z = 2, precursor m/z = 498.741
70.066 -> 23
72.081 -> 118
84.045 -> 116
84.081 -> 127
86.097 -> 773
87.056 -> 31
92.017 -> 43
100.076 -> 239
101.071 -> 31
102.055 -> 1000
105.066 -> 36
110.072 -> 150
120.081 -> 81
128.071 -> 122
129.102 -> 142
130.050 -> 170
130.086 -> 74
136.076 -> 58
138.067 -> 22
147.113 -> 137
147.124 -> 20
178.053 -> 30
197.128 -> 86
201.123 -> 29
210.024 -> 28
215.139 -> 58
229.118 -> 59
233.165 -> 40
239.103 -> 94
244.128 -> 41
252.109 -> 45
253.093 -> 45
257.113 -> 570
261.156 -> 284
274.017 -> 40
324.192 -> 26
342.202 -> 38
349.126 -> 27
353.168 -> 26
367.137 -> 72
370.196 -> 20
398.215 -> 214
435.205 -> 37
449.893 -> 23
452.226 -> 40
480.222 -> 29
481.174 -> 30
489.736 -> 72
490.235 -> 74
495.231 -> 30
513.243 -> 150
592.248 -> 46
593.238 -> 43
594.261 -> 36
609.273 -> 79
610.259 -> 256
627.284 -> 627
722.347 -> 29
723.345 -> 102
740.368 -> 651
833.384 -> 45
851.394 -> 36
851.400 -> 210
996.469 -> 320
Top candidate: [+27.9949]-VELNDHNK
Assignment confidence: 85%
Share of listed intensity explained: 86%
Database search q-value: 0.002
Species: Flavobacterium johnsoniae
Interpreted peaks: 102.06 [imm E], 86.10 [imm L/I], 740.37 [y6], 627.28 [y5], 257.11 [b2], 996.47 [p], 261.16 [y2], 610.26 [y5-NH3], 100.08 [a1], 398.22 [y3], 851.40 [y7-H2O], 513.24 [y4], 110.07 [imm H], 129.10 [y1-H2O], 147.11 [y1], 84.08 [imm K-NH3], 128.07 [b1], 72.08 [imm V], 84.05 [imm E-H2O], 723.35 [y6-NH3], 239.10 [b2-H2O], 609.27 [y5-H2O], 130.09 [y1-NH3], 490.24 [p-H2O(2+)+i], 367.14 [NDH internal], 489.74 [p-H2O(2+)], 229.12 [a2], 253.09 [DH internal], 252.11 [HN internal], 244.13 [y2-NH3], 342.20 [a3], 435.21 [y7(2+)], 87.06 [imm N], 495.23 [y4-H2O], 480.22 [LNDH internal], 370.20 [b3]

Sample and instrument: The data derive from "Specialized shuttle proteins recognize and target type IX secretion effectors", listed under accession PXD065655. Source organism: Flavobacterium johnsoniae. Digestion: trypsin. Spectra were acquired on Q Exactive Plus. Multiply charged fragments may be listed at their singly charged m/z, since the data were charge-deconvoluted.